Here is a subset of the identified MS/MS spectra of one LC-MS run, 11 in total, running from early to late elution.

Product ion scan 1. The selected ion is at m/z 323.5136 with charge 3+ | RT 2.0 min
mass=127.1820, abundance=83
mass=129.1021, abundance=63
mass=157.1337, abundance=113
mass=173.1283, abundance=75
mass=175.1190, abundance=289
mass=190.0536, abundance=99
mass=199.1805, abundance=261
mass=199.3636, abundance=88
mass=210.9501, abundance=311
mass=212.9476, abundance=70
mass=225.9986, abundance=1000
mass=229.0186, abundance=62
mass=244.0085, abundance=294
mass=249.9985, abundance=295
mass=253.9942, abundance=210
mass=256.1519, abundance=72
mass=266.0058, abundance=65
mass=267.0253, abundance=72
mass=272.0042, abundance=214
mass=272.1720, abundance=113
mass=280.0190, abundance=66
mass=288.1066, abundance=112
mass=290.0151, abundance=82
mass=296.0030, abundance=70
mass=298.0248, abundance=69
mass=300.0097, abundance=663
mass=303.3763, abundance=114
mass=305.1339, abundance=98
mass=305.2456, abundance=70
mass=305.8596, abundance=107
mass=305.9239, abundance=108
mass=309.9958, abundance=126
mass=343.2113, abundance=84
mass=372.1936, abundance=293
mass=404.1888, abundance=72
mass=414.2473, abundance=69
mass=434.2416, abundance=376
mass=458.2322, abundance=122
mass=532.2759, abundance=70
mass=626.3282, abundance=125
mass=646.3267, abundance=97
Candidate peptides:
#1 TERAPAAPR 99%
Mods: none
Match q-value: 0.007
From protein: Protein enabled-like (ENAH, A0A2B4SEN9)
Protein positions: 328-336
Organism: Stylophora pistillata
Assignments: {"y1": 175.12, "y5++": 256.15, "y2": 272.17, "y3": 343.21, "y4": 414.25, "y8++": 434.24, "b4": 458.23, "b6": 626.33}

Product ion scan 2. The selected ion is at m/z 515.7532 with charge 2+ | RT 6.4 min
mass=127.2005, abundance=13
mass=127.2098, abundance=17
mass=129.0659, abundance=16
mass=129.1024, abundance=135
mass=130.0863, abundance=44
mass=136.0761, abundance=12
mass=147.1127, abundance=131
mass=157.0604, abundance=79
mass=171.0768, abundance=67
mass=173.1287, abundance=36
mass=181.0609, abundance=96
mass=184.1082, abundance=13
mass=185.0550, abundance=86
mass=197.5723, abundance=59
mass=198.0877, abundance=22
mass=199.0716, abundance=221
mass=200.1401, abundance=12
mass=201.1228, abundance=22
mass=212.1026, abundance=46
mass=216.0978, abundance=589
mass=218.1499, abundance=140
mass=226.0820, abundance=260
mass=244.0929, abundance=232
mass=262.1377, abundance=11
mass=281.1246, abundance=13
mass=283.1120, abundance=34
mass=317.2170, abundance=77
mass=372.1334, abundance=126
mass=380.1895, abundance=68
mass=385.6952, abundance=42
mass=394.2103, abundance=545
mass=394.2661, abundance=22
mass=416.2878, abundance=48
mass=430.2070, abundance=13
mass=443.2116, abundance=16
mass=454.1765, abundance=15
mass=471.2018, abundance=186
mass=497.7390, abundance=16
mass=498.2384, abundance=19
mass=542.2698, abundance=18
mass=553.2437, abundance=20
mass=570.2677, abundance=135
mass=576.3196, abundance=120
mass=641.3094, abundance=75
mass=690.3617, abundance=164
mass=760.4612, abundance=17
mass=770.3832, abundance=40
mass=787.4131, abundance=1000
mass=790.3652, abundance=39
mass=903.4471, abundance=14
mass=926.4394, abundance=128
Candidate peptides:
#1 NEPNC(cam)VVAK 99%
Mods: carbamidomethylation on C5
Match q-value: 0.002
From protein: protein disulfide-isomerase (PDIL2-1, A0A2B4T1J6)
Protein positions: 186-194
Organism: Stylophora pistillata
Assignments: {"y1-H2O": 129.10, "y1-NH3": 130.09, "y1": 147.11, "internal-PN-CO": 184.11, "y2-H2O": 200.14, "y2-NH3": 201.12, "internal-PN": 212.10, "a2": 216.10, "y2": 218.15, "b2-H2O": 226.08, "b2": 244.09, "y3": 317.22, "internal-PNC(cam)": 372.13, "y7-NH3++": 385.70, "y7++": 394.21, "y4": 416.29, "internal-PNC(cam)V": 471.20, "internal-PNC(cam)VV": 570.27, "y5": 576.32, "internal-PNC(cam)VVA": 641.31, "y6": 690.36, "y7-NH3": 770.38, "y7": 787.41}

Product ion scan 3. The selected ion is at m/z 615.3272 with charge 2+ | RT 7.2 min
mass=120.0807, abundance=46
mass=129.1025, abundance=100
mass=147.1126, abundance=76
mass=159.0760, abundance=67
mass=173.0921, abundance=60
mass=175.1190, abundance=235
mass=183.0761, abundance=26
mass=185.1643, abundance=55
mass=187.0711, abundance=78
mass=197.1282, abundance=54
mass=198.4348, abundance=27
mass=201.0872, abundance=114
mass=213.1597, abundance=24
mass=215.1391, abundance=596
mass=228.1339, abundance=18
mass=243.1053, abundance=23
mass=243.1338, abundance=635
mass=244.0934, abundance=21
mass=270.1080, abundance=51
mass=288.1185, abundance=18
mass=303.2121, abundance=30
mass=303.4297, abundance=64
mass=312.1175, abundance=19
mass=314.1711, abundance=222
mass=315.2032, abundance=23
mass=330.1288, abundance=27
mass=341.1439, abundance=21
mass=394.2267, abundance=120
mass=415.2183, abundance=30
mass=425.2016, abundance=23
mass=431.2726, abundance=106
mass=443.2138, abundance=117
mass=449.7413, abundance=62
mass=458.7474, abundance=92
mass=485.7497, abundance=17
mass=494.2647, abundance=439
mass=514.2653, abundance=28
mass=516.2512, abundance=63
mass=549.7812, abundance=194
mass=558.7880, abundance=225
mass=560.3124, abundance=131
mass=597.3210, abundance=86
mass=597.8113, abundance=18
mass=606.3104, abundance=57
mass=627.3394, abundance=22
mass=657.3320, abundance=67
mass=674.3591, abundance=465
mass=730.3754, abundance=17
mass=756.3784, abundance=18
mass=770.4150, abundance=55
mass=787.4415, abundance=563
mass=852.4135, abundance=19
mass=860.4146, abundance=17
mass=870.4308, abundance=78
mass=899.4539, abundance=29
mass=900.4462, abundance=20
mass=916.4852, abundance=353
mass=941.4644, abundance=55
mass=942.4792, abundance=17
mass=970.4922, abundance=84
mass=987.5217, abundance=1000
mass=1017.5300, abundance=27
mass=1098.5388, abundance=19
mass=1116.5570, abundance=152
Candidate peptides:
#1 LEAELNEQKR 99%
Mods: none
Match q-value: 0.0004
From protein: Uncharacterized protein (AWC38_SpisGene1471, A0A2B4SYK6)
Protein positions: 1922-1931
Organism: Stylophora pistillata
Assignments: {"internal-EA-CO": 173.09, "y1": 175.12, "internal-EA-H2O": 183.08, "internal-EA": 201.09, "a2": 215.14, "internal-LN": 228.13, "b2": 243.13, "internal-NE": 244.09, "y2": 303.21, "internal-EAE-H2O": 312.12, "b3": 314.17, "internal-EAE": 330.13, "y6++": 394.23, "a4": 415.22, "b4-H2O": 425.20, "y3": 431.27, "b4": 443.21, "y7-H2O++": 449.74, "y7++": 458.75, "y8-NH3++": 485.75, "y8++": 494.26, "y9-H2O++": 549.78, "y9++": 558.79, "y4": 560.31, "y5-NH3": 657.33, "y5": 674.36, "y6-NH3": 770.42, "y6": 787.44, "y7-NH3": 899.45, "y7": 916.49, "y8-NH3": 970.49, "y8": 987.52, "y9": 1116.56}

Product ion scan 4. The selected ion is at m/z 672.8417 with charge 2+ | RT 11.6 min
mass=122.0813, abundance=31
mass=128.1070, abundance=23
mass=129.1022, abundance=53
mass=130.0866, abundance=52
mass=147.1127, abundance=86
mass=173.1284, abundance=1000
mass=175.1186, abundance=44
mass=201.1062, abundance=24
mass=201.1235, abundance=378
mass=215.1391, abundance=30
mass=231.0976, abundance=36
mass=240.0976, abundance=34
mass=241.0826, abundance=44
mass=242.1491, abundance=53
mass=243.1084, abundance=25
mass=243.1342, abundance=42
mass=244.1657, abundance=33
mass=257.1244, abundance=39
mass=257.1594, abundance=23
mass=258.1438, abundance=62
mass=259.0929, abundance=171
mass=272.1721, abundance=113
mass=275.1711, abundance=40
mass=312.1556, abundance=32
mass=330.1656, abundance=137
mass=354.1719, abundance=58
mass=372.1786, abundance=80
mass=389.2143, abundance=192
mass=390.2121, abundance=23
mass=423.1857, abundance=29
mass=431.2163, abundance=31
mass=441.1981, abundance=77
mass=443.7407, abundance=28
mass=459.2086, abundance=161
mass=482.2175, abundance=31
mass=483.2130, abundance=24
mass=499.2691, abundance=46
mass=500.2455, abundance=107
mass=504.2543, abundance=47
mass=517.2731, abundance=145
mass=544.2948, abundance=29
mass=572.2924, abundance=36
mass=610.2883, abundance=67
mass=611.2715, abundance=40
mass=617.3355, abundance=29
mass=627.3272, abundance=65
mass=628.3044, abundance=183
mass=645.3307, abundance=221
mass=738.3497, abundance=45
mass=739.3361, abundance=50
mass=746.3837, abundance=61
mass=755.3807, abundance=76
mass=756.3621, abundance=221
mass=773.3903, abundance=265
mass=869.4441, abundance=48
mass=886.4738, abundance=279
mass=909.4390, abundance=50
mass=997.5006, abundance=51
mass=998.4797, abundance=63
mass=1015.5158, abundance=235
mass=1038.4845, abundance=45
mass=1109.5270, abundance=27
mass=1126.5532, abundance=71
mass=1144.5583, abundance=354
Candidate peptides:
#1 SIEELQQQNQK 99%
Mods: none
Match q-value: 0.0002
From protein: Nucleoprotein TPR (Tpr, A0A2B4SAK8)
Protein positions: 598-608
Organism: Stylophora pistillata
Assignments: {"y1-H2O": 129.10, "y1-NH3": 130.09, "y1": 147.11, "a2": 173.13, "b2": 201.12, "internal-IE-CO": 215.14, "internal-EE-CO": 231.10, "internal-EE-H2O": 241.08, "internal-LQ": 242.15, "internal-QN": 243.11, "internal-IE": 243.13, "internal-QQ": 257.12, "y2-H2O": 257.16, "y2-NH3": 258.14, "internal-EE": 259.09, "y2": 275.17, "b3-H2O": 312.16, "b3": 330.17, "internal-IEE": 372.18, "y3": 389.21, "a4": 431.22, "b4-H2O": 441.20, "y7++": 443.74, "b4": 459.21, "y4-NH3": 500.25, "y4": 517.27, "a5": 544.29, "b5": 572.29, "y5-NH3": 628.30, "y5": 645.33, "y6-NH3": 756.36, "y6": 773.39, "y7-NH3": 869.44, "y7": 886.47, "y8-H2O": 997.50, "y8": 1015.52, "y9-H2O": 1126.55, "y9": 1144.56}

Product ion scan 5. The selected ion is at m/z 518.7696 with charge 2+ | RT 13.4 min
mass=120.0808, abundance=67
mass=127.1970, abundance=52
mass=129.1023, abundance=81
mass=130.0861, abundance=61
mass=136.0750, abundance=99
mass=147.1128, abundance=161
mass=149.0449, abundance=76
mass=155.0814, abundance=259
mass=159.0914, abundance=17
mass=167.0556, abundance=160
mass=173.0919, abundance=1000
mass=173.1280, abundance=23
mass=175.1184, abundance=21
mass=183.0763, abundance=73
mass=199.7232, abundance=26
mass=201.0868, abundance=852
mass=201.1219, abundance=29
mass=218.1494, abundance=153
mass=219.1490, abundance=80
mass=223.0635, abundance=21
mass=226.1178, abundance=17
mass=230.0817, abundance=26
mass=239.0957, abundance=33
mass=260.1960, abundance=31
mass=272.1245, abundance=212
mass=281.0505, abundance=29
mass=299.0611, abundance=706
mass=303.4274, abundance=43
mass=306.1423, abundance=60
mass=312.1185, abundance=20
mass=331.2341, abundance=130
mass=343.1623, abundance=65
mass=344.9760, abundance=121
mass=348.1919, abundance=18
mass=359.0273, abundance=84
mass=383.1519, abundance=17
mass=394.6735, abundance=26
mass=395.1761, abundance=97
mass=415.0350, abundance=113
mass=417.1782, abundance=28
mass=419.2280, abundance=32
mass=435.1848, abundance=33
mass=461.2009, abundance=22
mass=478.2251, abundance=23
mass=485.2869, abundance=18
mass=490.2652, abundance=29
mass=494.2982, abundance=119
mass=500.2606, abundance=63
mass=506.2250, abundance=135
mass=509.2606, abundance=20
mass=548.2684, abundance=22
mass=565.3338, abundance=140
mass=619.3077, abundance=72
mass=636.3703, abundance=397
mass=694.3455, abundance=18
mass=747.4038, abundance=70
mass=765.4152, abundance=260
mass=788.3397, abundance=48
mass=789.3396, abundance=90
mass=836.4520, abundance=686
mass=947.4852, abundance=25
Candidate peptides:
#1 AEAEAAYIAK 99%
Mods: none
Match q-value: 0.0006
From protein: Acyl-CoA-binding protein (DBI, A0A2B4RZP9)
Protein positions: 67-76
Organism: Stylophora pistillata
Assignments: {"y1-H2O": 129.10, "y1-NH3": 130.09, "Y immonium": 136.08, "y1": 147.11, "a2": 173.09, "b2-H2O": 183.08, "b2": 201.09, "y2-NH3": 201.12, "y2": 218.15, "b3": 272.12, "internal-AAY": 306.14, "y3": 331.23, "internal-AEAA": 343.16, "internal-AYI": 348.19, "b4-H2O": 383.15, "internal-AAYI": 419.23, "internal-EAAY": 435.18, "y4": 494.30, "y5": 565.33, "y6": 636.37, "y7-H2O": 747.40, "y7": 765.42, "y8": 836.45, "y9-H2O": 947.49}

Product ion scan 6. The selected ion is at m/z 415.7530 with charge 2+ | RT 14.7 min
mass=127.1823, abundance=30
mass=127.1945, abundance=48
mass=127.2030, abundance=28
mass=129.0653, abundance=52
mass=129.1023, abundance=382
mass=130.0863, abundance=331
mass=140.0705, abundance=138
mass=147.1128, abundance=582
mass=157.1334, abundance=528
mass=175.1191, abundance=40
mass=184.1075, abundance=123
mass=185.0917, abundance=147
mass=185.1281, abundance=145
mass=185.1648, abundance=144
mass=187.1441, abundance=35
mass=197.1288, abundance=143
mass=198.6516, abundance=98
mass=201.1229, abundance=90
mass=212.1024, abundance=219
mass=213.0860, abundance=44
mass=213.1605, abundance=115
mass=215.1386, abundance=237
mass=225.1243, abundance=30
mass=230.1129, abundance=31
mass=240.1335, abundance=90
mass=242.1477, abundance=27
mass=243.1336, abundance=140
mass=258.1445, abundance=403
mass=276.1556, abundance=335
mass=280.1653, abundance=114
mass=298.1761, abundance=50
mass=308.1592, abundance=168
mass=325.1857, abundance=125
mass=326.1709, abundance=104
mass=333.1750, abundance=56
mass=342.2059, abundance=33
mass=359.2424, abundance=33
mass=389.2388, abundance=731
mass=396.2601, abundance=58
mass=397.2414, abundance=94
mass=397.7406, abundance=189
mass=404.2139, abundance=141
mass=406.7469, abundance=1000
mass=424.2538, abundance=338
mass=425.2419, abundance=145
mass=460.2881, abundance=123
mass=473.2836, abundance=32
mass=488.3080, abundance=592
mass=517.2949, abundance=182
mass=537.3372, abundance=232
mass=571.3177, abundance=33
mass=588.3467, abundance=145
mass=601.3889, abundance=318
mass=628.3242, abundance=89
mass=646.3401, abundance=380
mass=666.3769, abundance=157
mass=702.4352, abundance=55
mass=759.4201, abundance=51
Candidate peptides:
#1 QTIVLEK 99%
Mods: none
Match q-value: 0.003
From protein: Tight junction protein ZO-1 (TJP1, A0A2B4RRX7)
Protein positions: 216-222
Organism: Stylophora pistillata
Assignments: {"y1-H2O": 129.10, "y1-NH3": 130.09, "y1": 147.11, "internal-IV-CO": 185.16, "internal-TI-CO": 187.14, "internal-TI-H2O": 197.13, "b2-H2O": 212.10, "b2-NH3": 213.09, "internal-IV": 213.16, "internal-TI": 215.14, "internal-LE-H2O": 225.12, "b2": 230.11, "internal-LE": 243.13, "y2-H2O": 258.14, "y2": 276.16, "b3-H2O": 325.19, "b3-NH3": 326.17, "y3": 389.24, "p-H2O++": 406.75, "b4-H2O": 424.25, "b4-NH3": 425.24, "y4": 488.31, "b5-H2O": 537.34, "y5": 601.39, "b6-H2O": 666.38, "y6": 702.44}

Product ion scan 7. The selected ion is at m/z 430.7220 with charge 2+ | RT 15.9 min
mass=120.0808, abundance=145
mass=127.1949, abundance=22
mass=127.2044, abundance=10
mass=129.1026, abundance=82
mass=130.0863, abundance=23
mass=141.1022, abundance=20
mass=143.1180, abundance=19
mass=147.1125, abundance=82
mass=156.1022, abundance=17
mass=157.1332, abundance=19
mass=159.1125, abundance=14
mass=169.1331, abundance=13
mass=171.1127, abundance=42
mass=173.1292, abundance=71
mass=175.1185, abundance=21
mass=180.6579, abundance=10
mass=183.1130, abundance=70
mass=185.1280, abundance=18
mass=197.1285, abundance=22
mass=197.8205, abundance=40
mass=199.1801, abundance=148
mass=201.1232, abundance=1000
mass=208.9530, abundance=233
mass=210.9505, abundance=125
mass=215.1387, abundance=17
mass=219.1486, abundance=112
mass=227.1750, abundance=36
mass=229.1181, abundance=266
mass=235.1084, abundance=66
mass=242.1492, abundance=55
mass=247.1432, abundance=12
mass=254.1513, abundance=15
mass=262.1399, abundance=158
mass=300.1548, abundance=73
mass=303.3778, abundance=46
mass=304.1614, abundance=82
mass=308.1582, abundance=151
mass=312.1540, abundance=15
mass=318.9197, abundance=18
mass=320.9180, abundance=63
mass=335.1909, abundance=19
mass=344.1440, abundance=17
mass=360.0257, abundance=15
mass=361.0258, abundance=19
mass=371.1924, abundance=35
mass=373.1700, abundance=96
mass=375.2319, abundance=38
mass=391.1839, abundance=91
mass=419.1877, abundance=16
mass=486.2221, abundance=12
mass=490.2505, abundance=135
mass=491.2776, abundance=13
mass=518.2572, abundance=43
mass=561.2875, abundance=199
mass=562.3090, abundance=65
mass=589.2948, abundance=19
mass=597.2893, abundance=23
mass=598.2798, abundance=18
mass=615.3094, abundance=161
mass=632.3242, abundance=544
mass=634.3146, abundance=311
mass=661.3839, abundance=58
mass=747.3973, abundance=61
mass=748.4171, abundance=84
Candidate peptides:
#1 DLAAVEDK 99%
Mods: none
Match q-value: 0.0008
From protein: Spectrin alpha chain, non-erythrocytic 1 (Sptan1, A0A2B4S4N9)
Protein positions: 364-371
Organism: Stylophora pistillata
Assignments: {"y1-H2O": 129.10, "y1-NH3": 130.09, "internal-AV-CO": 143.12, "y1": 147.11, "internal-LA-CO": 157.13, "internal-AV": 171.11, "internal-LA": 185.13, "a2": 201.12, "b2": 229.12, "internal-AAV": 242.15, "y2": 262.14, "b3": 300.15, "internal-VED": 344.14, "b4": 371.19, "y3-H2O": 373.17, "y3": 391.18, "y4": 490.25, "y5": 561.29, "y6": 632.32}

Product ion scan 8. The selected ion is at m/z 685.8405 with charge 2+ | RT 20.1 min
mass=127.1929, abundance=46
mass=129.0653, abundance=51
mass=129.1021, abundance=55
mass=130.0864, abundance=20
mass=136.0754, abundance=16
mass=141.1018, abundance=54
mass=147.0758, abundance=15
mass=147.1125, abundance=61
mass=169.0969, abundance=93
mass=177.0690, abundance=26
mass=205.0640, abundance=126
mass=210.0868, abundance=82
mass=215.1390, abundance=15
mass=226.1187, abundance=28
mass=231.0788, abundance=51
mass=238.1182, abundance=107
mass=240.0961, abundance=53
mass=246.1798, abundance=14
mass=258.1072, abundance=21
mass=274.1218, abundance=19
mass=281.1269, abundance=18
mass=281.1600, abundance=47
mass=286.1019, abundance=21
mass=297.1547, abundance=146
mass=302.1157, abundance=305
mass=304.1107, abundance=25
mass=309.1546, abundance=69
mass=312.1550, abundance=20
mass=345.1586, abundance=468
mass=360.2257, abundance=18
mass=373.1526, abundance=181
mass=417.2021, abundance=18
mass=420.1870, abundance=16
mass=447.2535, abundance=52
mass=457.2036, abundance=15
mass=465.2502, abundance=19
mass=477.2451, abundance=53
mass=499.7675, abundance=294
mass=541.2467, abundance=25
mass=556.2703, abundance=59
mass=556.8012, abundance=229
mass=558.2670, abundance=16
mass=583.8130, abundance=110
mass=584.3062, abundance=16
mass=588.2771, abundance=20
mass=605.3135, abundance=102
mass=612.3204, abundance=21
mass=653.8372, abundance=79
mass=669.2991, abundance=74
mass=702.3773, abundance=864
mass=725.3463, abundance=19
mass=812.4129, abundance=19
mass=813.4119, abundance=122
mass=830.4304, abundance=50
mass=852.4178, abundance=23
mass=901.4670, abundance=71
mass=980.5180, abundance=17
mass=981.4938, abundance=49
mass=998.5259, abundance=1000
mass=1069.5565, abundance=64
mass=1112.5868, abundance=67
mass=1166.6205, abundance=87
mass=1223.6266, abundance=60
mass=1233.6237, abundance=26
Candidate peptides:
#1 M(ox)GPAPAQPGTSNVK 99%
Mods: oxidation on M1
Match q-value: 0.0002
From protein: NAD(P)(+)--arginine ADP-ribosyltransferase (Rab1A, A0A2B4SBD0)
Protein positions: 653-666
Organism: Stylophora pistillata
Assignments: {"y1-H2O": 129.10, "y1-NH3": 130.09, "internal-PA-CO": 141.10, "y1": 147.11, "internal-PA": 169.10, "a2": 177.07, "b2": 205.06, "internal-QP": 226.12, "b3-CH4SO": 238.12, "y2": 246.18, "a3": 274.12, "internal-PAQ": 297.15, "b3": 302.12, "b4-CH4SO": 309.15, "a4": 345.16, "y3": 360.23, "b4": 373.15, "y4": 447.25, "internal-PGTSN": 457.20, "b6-CH4SO": 477.25, "y10++": 499.77, "b6": 541.25, "internal-PGTSNV": 556.27, "y12++": 583.81, "y6": 605.31, "y13++": 612.32, "p-CH4SO++": 653.84, "b7": 669.30, "y7": 702.38, "y8-H2O": 812.41, "y8-NH3": 813.41, "y8": 830.43, "y9": 901.47, "y10-H2O": 980.52, "y10-NH3": 981.49, "y10": 998.53, "y11": 1069.56, "y12": 1166.62, "y13": 1223.63}

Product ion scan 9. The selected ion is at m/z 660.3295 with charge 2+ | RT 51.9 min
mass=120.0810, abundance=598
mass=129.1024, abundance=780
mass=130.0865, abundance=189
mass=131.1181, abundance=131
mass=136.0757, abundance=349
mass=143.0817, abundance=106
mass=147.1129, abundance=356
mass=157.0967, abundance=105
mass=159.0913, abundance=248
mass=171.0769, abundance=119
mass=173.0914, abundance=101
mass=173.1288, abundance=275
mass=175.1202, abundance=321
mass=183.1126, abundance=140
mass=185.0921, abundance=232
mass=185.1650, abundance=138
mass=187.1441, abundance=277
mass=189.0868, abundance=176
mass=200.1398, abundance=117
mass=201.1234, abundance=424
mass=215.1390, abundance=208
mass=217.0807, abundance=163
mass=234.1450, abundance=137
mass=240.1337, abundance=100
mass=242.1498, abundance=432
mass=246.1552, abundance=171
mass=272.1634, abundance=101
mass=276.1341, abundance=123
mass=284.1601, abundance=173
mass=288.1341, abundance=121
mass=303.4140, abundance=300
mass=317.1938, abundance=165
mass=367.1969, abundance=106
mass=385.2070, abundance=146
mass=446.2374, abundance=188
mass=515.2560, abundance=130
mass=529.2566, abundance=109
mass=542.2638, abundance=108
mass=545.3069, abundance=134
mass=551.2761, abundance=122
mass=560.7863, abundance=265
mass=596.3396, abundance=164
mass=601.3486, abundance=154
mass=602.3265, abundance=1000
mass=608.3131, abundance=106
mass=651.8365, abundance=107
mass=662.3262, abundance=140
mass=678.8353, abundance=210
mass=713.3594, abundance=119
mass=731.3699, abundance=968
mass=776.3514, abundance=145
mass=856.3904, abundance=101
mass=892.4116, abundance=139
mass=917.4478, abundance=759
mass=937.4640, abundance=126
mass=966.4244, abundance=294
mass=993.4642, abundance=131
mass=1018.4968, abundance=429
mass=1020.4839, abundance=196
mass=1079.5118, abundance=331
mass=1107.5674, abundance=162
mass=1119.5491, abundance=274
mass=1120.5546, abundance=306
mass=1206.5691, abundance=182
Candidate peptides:
#1 LSTTWEGVEAAR 90%
Mods: none
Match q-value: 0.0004
From protein: Transaldolase (Taldo1, A0A2B4SIB9)
Protein positions: 133-144
Organism: Stylophora pistillata
Assignments: {"internal-GV-CO": 129.10, "internal-AA": 143.08, "internal-GV": 157.10, "W immonium": 159.09, "internal-ST-H2O": 171.08, "a2": 173.13, "y1": 175.12, "b2-H2O": 183.11, "internal-ST": 189.09, "b2": 201.12, "y2": 246.16, "b3-H2O": 284.16, "internal-TW": 288.13, "y3": 317.19, "b4-H2O": 385.21, "y4": 446.24, "y5": 545.31, "y10-H2O++": 551.28, "y6": 602.33, "y7-H2O": 713.36, "y7": 731.37, "y8": 917.45, "y9": 1018.50, "y10": 1119.55, "y10 isotope": 1120.55, "y11": 1206.57}

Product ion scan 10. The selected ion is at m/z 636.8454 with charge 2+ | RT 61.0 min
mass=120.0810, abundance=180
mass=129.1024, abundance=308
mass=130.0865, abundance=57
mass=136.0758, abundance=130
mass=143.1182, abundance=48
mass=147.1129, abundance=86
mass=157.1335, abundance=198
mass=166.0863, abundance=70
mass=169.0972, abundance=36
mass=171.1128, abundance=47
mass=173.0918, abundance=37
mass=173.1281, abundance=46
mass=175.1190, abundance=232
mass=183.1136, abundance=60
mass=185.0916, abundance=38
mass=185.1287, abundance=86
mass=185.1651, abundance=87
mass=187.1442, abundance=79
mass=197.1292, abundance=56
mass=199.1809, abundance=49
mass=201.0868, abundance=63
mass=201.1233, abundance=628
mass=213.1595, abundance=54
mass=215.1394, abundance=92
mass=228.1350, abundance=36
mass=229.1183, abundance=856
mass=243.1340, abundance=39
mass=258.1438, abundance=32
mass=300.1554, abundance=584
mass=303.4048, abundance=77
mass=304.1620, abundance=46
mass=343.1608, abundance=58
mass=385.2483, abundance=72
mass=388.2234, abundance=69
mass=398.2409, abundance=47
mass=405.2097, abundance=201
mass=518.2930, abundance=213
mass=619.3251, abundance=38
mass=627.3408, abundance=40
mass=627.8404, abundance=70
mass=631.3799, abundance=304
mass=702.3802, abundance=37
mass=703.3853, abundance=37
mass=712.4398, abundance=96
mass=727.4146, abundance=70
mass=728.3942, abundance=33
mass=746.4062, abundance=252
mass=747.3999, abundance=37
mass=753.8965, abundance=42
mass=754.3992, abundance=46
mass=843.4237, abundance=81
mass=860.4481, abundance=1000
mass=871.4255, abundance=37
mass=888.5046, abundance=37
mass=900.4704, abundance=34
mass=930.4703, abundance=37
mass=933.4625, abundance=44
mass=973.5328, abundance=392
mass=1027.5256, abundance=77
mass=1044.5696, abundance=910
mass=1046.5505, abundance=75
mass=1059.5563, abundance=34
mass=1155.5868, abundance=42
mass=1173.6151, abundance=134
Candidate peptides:
#1 VEAINDLLTER 99%
Mods: none
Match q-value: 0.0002
From protein: EF-hand domain-containing protein (AWC38_SpisGene4014, A0A2B4SRV3)
Protein positions: 157-167
Organism: Stylophora pistillata
Assignments: {"internal-AI-CO": 157.13, "internal-EA-CO": 173.09, "y1": 175.12, "internal-AI": 185.13, "internal-LT-CO": 187.14, "internal-LT-H2O": 197.13, "internal-EA": 201.09, "a2": 201.12, "internal-LT": 215.14, "internal-IN": 228.14, "b2": 229.12, "b3": 300.16, "y2": 304.16, "internal-IND": 343.16, "y3": 405.21, "y4": 518.29, "p-H2O++": 627.84, "y5": 631.38, "y6-H2O": 728.39, "y6": 746.41, "y7-NH3": 843.42, "y7": 860.45, "y8": 973.53, "y9": 1044.57, "y10": 1173.62}

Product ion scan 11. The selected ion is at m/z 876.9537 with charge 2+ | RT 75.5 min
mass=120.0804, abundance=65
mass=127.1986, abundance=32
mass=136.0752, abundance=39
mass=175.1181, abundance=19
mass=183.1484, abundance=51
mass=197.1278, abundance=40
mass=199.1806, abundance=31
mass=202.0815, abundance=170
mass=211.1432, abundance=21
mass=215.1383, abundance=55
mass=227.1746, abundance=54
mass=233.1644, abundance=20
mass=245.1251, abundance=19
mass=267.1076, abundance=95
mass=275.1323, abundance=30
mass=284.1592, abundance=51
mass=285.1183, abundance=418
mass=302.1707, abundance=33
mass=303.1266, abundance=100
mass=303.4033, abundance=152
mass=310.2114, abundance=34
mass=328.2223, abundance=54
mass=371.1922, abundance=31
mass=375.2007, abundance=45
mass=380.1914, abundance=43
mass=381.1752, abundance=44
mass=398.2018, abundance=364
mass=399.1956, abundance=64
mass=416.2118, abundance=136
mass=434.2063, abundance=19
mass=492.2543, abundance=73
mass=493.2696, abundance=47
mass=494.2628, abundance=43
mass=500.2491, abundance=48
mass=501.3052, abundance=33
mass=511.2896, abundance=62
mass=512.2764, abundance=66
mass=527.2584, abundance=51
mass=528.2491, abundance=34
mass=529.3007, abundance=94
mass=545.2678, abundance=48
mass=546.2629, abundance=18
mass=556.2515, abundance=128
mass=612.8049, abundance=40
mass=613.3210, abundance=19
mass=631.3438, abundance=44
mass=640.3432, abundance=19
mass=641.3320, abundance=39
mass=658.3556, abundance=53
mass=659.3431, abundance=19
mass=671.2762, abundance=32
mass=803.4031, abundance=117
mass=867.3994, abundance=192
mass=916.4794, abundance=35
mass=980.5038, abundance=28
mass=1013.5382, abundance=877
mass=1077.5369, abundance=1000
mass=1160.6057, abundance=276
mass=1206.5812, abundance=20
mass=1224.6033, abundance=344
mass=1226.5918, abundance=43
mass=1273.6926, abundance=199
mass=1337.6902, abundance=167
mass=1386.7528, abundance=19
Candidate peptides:
#1 NSTILFPLPVDFM(ox)SR 99%
Mods: oxidation on M13
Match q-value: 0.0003
From protein: Mechanosensory protein 2 (mec-2, A0A2B4SH13)
Protein positions: 271-285
Organism: Stylophora pistillata
Assignments: {"F immonium": 120.08, "y1": 175.12, "internal-PL-CO": 183.15, "internal-PV": 197.13, "internal-IL-CO": 199.18, "b2": 202.08, "internal-PL": 211.14, "internal-TI": 215.14, "internal-IL": 227.17, "y2-NH3": 245.13, "a3": 275.13, "internal-STI-H2O": 284.16, "b3-H2O": 285.12, "internal-STI": 302.17, "b3": 303.13, "internal-LPV": 310.21, "internal-TIL": 328.22, "b4-H2O": 398.20, "b4": 416.21, "y7++": 434.21, "y4-CH4SO": 492.25, "b5-H2O": 511.29, "b5": 529.30, "y4": 556.25, "y10++": 612.80, "b6-H2O": 658.36, "b6-NH3": 659.34, "y5": 671.28, "y7-CH4SO": 803.40, "y7": 867.40, "y8-CH4SO": 916.48, "y9-CH4SO": 1013.54, "y9": 1077.54, "y10-CH4SO": 1160.61, "y10-H2O": 1206.58, "y10": 1224.60, "y11-CH4SO": 1273.69, "y11": 1337.69}

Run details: Biological source: Stylophora pistillata. The study asks how two pocilloporid corals, Stylophora pistillata and Pocillopora damicornis, adjust their proteomes to ocean acidification. Colonies were kept for about two months in seawater at control (~480 ppm), moderate (~940 ppm) or high (~2800 ppm) pCO2, and whole-body tissue was analysed by label-free quantitative proteomics with three or more replicates per species and treatment. Proteins were proteolysed with trypsin. Note that fragmentation was by HCD.